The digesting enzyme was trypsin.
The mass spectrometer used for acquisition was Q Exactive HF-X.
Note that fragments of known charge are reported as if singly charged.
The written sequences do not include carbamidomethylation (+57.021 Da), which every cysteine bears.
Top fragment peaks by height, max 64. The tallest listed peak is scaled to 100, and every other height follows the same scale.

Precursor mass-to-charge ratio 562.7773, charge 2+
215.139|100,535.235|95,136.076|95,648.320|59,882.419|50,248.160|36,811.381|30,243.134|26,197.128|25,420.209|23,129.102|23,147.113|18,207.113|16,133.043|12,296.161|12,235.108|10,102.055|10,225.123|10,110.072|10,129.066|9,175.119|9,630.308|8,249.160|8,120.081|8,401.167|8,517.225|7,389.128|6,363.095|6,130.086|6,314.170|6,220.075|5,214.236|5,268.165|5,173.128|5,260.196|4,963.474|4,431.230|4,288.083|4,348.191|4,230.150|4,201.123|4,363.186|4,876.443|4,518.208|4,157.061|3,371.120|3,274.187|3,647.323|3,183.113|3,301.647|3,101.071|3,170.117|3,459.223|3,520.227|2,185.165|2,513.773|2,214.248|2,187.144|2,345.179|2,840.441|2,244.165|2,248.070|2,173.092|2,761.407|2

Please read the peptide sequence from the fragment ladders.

The precursor's neutral mass is 1123.540 Da, given m/z 562.7773 and charge 2+.

y ions: C-terminus first, starting mass water plus a proton (19.018):
y1 147.113: +128.095 = K
y2 248.160: +101.047 = T
y3 363.186: +115.026 = D
y4 420.209: +57.023 = G
y5 535.235: +115.026 = maybe D
y6 648.320: +113.085 = L/I
y7 811.381: +163.061 = Y
y8 882.419: +71.038 = A
End of the y ladder to MH+: 242.13 = a gap that may be E + L/I, or K + N (this step gives no order)

The b series is read from the N-terminus and starts from a proton (1.007):
b2 243.134: +242.127 = a gap that may be E + L/I, or K + N (this step gives no order)
b3 314.170: +71.036 = A

Combined: [242.127]AYL[115.026]GDTK. These steps give only the mass of each gap. L stands for leucine or isoleucine, which have the same mass.

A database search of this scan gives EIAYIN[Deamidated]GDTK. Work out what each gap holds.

- EI: calculated 242.127, observed 242.127
- N[Deamidated]: calculated 115.027, observed 115.026
Total: 1123.540 Da calculated, 1123.540 Da from the precursor.

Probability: 99%
Fragment matches: 102.055 -> a1 | 129.102 -> y1-H2O | 130.086 -> y1-NH3 | 136.076 -> imm Y | 147.113 -> y1 | 207.113 -> int AY-CO | 215.139 -> a2 | 225.123 -> b2-H2O | 230.150 -> y2-H2O | 235.108 -> int AY | 243.134 -> b2 | 248.160 -> y2 | 288.083 -> int N[Deamidated]GD | 296.161 -> b3-H2O | 314.170 -> b3 | 345.179 -> y3-H2O | 348.191 -> int IAY | 363.186 -> y3 | 389.128 -> int N[Deamidated]GDT | 401.167 -> int IN[Deamidated]GD | 420.209 -> y4 | 459.223 -> b4-H2O | 517.225 -> y5-H2O | 518.208 -> y5-NH3 | 535.235 -> y5 | 630.308 -> y6-H2O | 648.320 -> y6 | 811.381 -> y7 | 882.419 -> y8